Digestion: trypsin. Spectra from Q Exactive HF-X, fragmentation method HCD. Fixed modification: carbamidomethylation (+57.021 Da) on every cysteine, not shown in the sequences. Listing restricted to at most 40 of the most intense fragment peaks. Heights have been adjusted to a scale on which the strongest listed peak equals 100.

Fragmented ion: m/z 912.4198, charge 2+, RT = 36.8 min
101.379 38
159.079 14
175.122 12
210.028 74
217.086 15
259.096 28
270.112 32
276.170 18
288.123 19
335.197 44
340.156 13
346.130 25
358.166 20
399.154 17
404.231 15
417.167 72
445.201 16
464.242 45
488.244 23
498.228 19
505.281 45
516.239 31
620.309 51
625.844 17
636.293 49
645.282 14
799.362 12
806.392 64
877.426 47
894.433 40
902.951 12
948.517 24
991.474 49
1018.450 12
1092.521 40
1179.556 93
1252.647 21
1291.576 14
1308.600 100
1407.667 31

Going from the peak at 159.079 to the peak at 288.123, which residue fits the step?
Here the gap is 129.044, a match for glutamate (E) with its residue mass of 129.043.

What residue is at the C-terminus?
Arginine (R).

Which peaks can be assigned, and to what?
b2 at 159.079; y1 at 175.122; SE internal at 217.086; EE internal at 259.096; b3-H2O at 270.112; y2 at 276.170; b3 at 288.123; EEV-H2O internal at 340.156; SEE internal at 346.130; EEV internal at 358.166; b4-H2O at 399.154; y3 at 404.231; b4 at 417.167; SEEV internal at 445.201; a5 at 488.244; b5-H2O at 498.228; y4 at 505.281; b5 at 516.239; y5 at 620.309; b6 at 645.282; y6 at 806.392; y7 at 877.426; y8 at 991.474; b10 at 1018.450; y9 at 1092.521; y10 at 1179.556; y11-NH3 at 1291.576; y11 at 1308.600; y12 at 1407.667

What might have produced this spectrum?
- ASEEVESTNAWDTQTR, 99%

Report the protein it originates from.
ABC transporter ATP-binding protein (BTBSAS_140015, A0A1D2LAS6, Brochothrix thermosphacta), residues 124 to 139.